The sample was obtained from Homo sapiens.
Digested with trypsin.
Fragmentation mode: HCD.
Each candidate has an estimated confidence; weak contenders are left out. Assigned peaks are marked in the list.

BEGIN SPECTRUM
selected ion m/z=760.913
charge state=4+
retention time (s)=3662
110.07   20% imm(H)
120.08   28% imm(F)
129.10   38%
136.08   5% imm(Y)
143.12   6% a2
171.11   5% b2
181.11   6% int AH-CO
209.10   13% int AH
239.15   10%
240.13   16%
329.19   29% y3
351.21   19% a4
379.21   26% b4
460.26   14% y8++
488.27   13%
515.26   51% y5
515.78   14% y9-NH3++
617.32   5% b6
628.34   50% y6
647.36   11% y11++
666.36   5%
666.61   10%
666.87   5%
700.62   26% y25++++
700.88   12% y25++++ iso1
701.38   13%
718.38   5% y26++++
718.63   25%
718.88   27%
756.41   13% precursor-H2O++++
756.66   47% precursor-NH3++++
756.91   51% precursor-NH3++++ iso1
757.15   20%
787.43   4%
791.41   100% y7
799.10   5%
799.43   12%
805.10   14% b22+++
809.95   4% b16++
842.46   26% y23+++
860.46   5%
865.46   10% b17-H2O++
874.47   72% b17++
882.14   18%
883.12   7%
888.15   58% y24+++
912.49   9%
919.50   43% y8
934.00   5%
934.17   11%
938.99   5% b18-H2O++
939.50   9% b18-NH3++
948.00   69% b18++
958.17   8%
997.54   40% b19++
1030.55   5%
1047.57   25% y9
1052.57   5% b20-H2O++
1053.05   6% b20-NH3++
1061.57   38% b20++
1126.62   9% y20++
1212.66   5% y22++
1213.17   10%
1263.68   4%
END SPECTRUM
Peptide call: AVAHHTTAAFIRVVGSEFVQKYLGEGPR
Posterior probability: 0.99
Alternatives: -
Modified residues: none | Calculated mass: 3039.6043 Da | Source protein: 26S proteasome regulatory subunit 6B (PSMC4, P43686) | Measured neutral mass: 3039.623 Da